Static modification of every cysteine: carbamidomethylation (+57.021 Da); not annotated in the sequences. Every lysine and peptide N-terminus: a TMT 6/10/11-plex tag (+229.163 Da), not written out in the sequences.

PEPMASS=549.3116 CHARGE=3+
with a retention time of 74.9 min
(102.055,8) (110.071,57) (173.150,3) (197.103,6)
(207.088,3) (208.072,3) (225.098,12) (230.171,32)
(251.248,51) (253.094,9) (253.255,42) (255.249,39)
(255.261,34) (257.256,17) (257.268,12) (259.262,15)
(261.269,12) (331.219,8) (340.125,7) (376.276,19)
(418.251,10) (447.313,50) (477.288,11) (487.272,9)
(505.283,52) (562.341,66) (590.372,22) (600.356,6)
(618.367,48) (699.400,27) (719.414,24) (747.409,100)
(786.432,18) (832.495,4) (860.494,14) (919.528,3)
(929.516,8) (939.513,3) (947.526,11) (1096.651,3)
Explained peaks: y1 +K = 376.276 | y2 +A = 447.313 | y3 +D = 562.341 | y4 +H = 699.400 | y5 +S = 786.432 | b1 +T = 331.219 | b2 +S = 418.251 | b3 +S = 505.283 | b4 +L = 618.367 | b5 +E = 747.409 | b6 +I = 860.494 | b7 +S = 947.526 | b3-H2O = 487.272 | b4-H2O = 600.356 | b7-H2O = 929.516 | a3 = 477.288 | a4 = 590.372 | a5 = 719.414 | a6 = 832.495 | a7 = 919.528 | internal SH-CO = 197.103 | internal SH-H2O = 207.088 | internal SH = 225.098 | internal HD = 253.094 | internal SHD = 340.125 | imm(E) = 102.055 | imm(H) = 110.071 | cleaved tag = 230.171
Sequence: TSSLEISHDAK
Confidence in the match: confident, 99%
PTMs: only the fixed ones
Molecular formula: C65[13C]8H122N16[15N]2O24
Mass error: +2.5 ppm
Share of listed intensity explained: 73%
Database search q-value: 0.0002
Observed mass: 1644.913 Da

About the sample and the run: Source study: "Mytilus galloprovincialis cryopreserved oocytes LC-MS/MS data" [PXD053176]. The sample was prepared from Mytilus galloprovincialis. Conditions of this sample: material: oocytes; multiplexed conditions: seawater control, DMSO 1.5 M, ethylene glycol 1.5 M, each cryoprotectant with flash freezing or monitored slow freezing; fraction: 6. Proteolytic enzyme: trypsin. The data come from LTQ Orbitrap Elite.